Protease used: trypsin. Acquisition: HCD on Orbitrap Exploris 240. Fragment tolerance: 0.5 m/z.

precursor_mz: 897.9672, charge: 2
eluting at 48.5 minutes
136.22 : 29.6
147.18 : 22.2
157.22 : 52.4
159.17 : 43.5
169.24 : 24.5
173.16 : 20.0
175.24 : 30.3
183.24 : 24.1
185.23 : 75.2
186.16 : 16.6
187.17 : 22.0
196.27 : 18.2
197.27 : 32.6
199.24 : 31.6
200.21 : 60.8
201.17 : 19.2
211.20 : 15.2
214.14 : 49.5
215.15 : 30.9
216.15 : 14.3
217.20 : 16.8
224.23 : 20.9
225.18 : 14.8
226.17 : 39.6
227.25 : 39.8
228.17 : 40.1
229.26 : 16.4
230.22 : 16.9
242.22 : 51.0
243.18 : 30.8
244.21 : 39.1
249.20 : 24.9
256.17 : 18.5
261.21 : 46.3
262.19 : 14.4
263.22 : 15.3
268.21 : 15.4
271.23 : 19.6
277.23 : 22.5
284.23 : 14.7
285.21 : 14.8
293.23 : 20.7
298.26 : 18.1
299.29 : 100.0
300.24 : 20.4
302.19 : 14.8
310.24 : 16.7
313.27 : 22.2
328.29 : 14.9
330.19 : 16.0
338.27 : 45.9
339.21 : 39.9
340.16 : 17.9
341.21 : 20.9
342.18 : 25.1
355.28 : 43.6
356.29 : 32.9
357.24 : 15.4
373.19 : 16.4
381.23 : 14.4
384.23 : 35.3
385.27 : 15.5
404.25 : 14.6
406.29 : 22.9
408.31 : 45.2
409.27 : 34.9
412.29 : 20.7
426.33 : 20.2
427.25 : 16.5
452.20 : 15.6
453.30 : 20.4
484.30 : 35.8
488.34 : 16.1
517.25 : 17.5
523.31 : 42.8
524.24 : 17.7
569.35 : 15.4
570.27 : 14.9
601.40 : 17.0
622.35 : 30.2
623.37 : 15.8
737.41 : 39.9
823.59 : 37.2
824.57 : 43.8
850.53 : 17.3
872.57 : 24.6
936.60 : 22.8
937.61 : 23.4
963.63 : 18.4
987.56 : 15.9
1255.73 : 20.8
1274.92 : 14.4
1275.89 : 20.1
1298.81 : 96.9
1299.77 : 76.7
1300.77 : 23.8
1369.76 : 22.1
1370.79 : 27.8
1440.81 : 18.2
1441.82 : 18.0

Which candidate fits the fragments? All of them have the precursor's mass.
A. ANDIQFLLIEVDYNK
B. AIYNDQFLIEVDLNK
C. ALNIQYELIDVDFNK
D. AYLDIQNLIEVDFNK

It is C, ALNIQYELIDVDFNK. How many b and y ions does each candidate match? 3 for A, 3 for B, 12 for C and 5 for D.

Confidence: 99%
What each peak is: {"Y immonium": 136.22, "y_1": 147.18, "a_2": 157.22, "b_2": 185.23, "y_2": 261.21, "a_3": 271.23, "b_3": 299.29, "y_3": 408.31, "b_4": 412.29, "y_4": 523.31, "y_4 iso1": 524.24, "y_5": 622.35, "y_5 iso1": 623.37, "y_6": 737.41, "y_7": 850.53, "y_8": 963.63, "y_10": 1255.73, "b_12-H2O": 1369.76, "b_12-NH3": 1370.79}